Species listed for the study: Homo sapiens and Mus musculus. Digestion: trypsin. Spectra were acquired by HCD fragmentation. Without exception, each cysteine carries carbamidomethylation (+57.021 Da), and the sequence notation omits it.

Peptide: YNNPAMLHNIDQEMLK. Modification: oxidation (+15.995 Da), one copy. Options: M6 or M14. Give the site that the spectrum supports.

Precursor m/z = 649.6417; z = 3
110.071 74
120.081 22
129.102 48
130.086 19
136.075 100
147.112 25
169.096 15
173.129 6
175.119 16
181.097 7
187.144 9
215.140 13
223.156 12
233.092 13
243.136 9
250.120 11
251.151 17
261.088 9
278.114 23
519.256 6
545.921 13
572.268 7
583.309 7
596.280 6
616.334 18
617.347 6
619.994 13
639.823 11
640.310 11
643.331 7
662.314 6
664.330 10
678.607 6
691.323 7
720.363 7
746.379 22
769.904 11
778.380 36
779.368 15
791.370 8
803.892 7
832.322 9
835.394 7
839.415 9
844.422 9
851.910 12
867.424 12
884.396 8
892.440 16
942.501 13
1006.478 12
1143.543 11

M14 bears the modification, and the peptide is YNNPAMLHNIDQEM(ox)LK. Checked against y6 at 779.368, y8 at 1006.478 and y9 at 1143.543: M14 fits, no fit for M6.

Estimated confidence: 99%
Peak assignments:
  110.071 H immonium
  129.102 y1-H2O
  130.086 y1-NH3
  136.075 Y immonium
  147.112 y1
  169.096 int(PA)
  223.156 int(LH-CO)
  250.120 a2
  251.151 int(LH)
  261.088 b2-NH3
  278.114 b2
  519.256 y4-NH3
  572.268 y9++
  664.330 y5
  746.379 y13-CH4SO++
  778.380 y13++
  779.368 y6
  835.394 y14++
  892.440 y7
  1006.478 y8
  1143.543 y9